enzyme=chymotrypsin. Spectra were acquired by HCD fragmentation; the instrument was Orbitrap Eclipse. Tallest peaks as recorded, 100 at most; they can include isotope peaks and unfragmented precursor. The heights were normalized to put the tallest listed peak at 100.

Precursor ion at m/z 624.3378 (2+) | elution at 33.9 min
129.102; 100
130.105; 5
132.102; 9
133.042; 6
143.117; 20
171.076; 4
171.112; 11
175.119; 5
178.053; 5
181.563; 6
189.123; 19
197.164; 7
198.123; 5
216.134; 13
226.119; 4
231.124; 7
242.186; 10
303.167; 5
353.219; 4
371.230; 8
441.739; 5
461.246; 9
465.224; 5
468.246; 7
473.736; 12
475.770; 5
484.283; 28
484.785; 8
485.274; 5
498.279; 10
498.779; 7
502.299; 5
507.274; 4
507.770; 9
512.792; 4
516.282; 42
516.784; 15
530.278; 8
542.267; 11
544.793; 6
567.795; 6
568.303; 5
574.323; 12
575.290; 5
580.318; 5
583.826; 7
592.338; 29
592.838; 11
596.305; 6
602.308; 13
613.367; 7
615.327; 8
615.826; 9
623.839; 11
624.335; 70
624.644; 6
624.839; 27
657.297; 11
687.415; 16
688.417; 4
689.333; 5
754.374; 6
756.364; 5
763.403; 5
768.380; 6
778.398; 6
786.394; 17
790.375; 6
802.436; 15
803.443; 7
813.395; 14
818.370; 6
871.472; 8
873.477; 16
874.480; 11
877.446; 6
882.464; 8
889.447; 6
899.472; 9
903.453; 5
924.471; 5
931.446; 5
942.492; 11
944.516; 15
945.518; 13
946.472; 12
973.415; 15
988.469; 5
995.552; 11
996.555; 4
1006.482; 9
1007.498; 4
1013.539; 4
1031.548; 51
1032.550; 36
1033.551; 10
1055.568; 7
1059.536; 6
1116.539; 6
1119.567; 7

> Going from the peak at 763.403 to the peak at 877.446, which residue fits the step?
Peak-to-peak difference 114.043; matches asparagine (N), residue mass 114.043.

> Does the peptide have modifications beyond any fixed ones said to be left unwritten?
Yes. The peptide carries the following: oxidation on M6.

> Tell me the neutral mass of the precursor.
Applying (m/z − 1.00728) × 2 yields 1246.661 Da.

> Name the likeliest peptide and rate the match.
KLENKM[Oxidation]EGIGL
Certainty: secure

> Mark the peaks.
132.10 (y1) | 171.11 (y2-H2O) | 189.12 (y2) | 242.19 (b2) | 353.22 (b3-H2O) | 371.23 (b3) | 465.22 (b8-NH3^2) | 468.25 (b4-NH3) | 473.74 (b8^2) | 485.27 (b4) | 530.28 (b9^2) | 592.34 (p-CH4SO^2) | 592.84 (p-CH4SO^2 isotope) | 613.37 (b5) | 615.33 (p-H2O^2) | 615.83 (p-NH3^2) | 624.34 (p^2) | 624.84 (p^2 isotope) | 763.40 (y7) | 877.45 (y8) | 882.46 (b8-CH4SO) | 889.45 (b7) | 942.49 (y9-CH4SO) | 946.47 (b8) | 988.47 (y9-H2O) | 995.55 (b9-CH4SO) | 996.56 (b9-CH4SO isotope) | 1006.48 (y9) | 1055.57 (y10-CH4SO) | 1119.57 (y10)

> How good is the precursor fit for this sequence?
We calculate m/z 624.3368, so the error is +1.5 ppm.

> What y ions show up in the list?
y1, y2, y7, y8, y9 and y10.